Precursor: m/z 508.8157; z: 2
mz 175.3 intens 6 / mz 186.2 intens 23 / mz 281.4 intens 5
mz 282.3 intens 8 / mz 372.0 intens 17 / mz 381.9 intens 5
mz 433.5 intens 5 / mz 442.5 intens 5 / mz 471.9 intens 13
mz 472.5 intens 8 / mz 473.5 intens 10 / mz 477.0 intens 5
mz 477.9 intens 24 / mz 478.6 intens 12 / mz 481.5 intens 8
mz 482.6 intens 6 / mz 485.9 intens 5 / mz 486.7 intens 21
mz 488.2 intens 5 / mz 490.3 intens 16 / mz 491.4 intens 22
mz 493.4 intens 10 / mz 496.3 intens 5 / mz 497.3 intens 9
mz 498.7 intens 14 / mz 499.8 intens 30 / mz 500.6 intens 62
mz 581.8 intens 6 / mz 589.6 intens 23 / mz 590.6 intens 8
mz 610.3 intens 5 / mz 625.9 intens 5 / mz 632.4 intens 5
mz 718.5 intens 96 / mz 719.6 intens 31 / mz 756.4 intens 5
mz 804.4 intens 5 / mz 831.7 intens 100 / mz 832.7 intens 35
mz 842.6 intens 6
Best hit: (cam)-KLESTLIR - leaning, 80%; or K(cam)LESTLIR - doubtful, 5%
Too few site-determining ions to place the modification firmly.
Protein match: Dipeptidyl peptidase 2 (Dpp7, Q9ET22) | Location: 473-480 | Taxon: Mus musculus | Neutral mass: 1015.617 Da
Matched peaks under the best match:
| m/z | ion |
|---|---|
| 175.3 | y(1) +R |
| 589.6 | y(5) |
| 718.5 | y(6) +E |
| 831.7 | y(7) +L |
| 186.2 | b(1) +(cam)-K |
| 842.6 | b(7) |
| 281.4 | b(2)-H2O |
| 282.3 | b(2)-NH3 |
| 497.3 | b(4)-H2O |
| 499.8 | parent-H2O++ |
| 590.6 | y(5) iso1 |
| 719.6 | y(6) iso1 |
| 832.7 | y(7) iso1 |

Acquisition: Source organism: Mus musculus. Conditions of this sample: run type: fraction series; material: bone marrow-derived macrophage conditioned medium; medium: serum-free medium; time: 24 hours culture; extract: SDS-PAGE gel slices, in-gel trypsin digest. Enzyme: trypsin. The instrument in this experiment was LTQ Orbitrap. MS2 resolution: low (0.5 m/z tolerance).